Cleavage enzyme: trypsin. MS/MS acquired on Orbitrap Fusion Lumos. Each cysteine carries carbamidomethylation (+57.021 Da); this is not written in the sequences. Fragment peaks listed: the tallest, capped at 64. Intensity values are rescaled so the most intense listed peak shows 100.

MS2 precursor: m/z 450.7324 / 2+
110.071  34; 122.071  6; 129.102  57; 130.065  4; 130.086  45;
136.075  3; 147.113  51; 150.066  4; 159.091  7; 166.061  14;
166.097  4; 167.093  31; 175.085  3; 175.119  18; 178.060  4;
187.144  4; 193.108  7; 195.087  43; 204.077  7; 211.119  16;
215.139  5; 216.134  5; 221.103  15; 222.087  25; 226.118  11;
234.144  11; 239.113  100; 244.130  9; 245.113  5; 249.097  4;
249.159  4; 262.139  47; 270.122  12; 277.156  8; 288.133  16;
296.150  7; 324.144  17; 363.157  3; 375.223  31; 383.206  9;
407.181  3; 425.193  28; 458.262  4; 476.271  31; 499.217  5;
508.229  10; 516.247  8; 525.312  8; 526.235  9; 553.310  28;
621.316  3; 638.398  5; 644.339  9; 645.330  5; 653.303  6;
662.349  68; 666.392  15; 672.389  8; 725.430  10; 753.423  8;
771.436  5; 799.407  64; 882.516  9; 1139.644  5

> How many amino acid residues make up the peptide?
Peptide length = 7 residues.

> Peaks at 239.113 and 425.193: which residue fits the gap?
Taking the difference yields 186.080, in agreement with tryptophan (W), residue mass 186.079.

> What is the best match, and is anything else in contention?
THWTLDK
P(correct): 0.99
Next best: -

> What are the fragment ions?
110.071: H immonium
129.102: y1-H2O
130.086: y1-NH3
147.113: y1
159.091: W immonium
187.144: int. TL-CO
211.119: a2
215.139: int. TL
221.103: b2-H2O
239.113: b2
244.130: y2-H2O
245.113: y2-NH3
262.139: y2
270.122: int. WT-H2O
288.133: int. WT
296.150: int. HW-CO
324.144: int. HW
375.223: y3
407.181: b3-H2O
425.193: b3
458.262: y4-H2O
476.271: y4
508.229: b4-H2O
516.247: int. WTLD
526.235: b4
621.316: b5-H2O
644.339: y5-H2O
662.349: y5
799.407: y6